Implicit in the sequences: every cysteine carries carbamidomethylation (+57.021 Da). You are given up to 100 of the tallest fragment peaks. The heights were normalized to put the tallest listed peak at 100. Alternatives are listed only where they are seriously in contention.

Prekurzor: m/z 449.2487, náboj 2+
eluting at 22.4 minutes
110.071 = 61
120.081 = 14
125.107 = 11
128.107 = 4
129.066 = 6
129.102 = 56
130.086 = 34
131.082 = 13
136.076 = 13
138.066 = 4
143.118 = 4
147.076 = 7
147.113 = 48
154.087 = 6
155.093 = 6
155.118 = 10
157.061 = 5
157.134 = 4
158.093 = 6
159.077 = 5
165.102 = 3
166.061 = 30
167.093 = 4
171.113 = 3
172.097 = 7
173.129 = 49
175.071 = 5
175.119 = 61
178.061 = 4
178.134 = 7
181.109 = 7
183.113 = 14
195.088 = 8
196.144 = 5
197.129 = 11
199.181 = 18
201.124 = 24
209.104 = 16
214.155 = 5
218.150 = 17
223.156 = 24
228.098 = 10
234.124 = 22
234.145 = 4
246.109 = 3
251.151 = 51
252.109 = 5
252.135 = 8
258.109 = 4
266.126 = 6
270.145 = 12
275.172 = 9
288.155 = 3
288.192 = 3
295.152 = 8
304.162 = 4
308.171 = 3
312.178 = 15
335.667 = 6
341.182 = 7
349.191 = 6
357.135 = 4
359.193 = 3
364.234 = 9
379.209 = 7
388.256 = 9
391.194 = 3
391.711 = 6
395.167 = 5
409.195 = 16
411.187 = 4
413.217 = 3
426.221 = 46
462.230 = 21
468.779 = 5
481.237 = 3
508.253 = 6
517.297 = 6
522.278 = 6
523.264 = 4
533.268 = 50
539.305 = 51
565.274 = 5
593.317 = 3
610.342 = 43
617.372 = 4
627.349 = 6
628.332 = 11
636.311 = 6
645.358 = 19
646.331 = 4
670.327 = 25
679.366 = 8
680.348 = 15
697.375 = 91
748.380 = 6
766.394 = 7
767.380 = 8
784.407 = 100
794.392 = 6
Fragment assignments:
- y7+, 784.41
- y6+, 697.38
- H immonium, 110.07
- y1+, 175.12
- y4+, 539.31
- a2+, 173.13
- y3+, 426.22
- y5+, 610.34
- b2+, 201.12
- y3-NH3+, 409.20
- y2+, 312.18
- y6-NH3+, 680.35
- b2-H2O+, 183.11
- int SA-CO, 131.08
- b3-H2O+, 270.15
- int SSA-H2O, 228.10
- y2-NH3+, 295.15
- y7-NH3+, 767.38
- y6-H2O+, 679.37
- y7-H2O+, 766.39
- b4-H2O+, 341.18
- int SS-CO, 147.08
- y1-NH3+, 158.09
- y6++, 349.19
- y4-NH3+, 522.28
- int NH, 252.11
- int SS, 175.07
- int SS-H2O, 157.06
- int SA, 159.08
- y5-NH3+, 593.32
- int SSA, 246.11
- b3+, 288.16
- b4+, 359.19
Proposed peptide: LSSAINHR
Confidence in the match: high, 99%
PTMs: none
Calculated mass: 896.4828 Da
Precursor error: +0.0 ppm
Explained intensity: 49%
From protein: Sphingomyelin phosphodiesterase 4 (SMPD4, Q9NXE4)
Taxon: Homo sapiens

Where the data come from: Biological source: Homo sapiens. Experimental condition: clinical group: histologically normal; time: adult; material: liver; extract: basic reversed-phase peptide fractionation; method: basic reversed-phase fractionation, LTQ Orbitrap Elite; fraction: 04. Proteins were cut into peptides with trypsin. How were the ions fragmented? By HCD.